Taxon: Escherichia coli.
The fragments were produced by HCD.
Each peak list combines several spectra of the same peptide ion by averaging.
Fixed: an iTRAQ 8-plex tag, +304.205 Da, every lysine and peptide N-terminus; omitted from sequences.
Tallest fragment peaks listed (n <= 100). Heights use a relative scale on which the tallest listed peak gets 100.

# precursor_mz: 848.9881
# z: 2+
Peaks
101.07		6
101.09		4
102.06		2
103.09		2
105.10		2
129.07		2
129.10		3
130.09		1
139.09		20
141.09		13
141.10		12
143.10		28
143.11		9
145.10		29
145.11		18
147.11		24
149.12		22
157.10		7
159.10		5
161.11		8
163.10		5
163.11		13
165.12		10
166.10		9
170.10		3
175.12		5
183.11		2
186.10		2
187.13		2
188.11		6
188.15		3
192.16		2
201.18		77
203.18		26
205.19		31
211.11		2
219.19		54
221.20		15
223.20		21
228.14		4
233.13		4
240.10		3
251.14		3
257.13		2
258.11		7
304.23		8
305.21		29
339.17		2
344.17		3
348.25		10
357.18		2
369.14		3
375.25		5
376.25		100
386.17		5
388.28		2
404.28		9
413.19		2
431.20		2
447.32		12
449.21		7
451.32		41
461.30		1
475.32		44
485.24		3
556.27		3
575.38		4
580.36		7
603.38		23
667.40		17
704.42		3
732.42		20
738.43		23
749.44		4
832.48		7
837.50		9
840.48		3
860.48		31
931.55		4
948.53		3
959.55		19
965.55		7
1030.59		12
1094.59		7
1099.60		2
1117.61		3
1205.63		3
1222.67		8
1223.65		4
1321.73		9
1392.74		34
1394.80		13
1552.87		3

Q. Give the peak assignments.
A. 451.32 y1 +K | 580.36 y2 +E | 667.40 y3 +S | 738.43 y4 +A | 837.50 y5 +V | 965.55 y6 +Q | 1094.59 y7 +E | 1222.67 y8 +Q | 1321.73 y9 +V | 376.25 b1 +A | 475.32 b2 +V | 603.38 b3 +Q | 732.42 b4 +E | 860.48 b5 +Q | 959.55 b6 +V | 1030.59 b7 +A | 1117.61 b8 +S | 948.53 y6-17 | 1205.63 y8-17 | 1099.60 b8-18 | 348.25 a1 | 447.32 a2 | 575.38 a3 | 704.42 a4 | 832.48 a5 | 931.55 a6 | 840.48 precursor-17^2 | 339.17 internal VQE-18 | 357.18 internal VQE | 386.17 internal QEQ | 485.24 internal VQEQ | 101.07 imm Q | 102.06 imm E | 305.21 cleaved tag | 1223.65 y8 M+1

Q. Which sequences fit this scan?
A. {"AVQEQVASEK": "99%"}

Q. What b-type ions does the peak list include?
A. b1, b2, b3, b4, b5, b6, b7 and b8.

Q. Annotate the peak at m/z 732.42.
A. The signal at m/z 732.42 corresponds to b4, namely the first 4 residues (AVQE), charge 1+.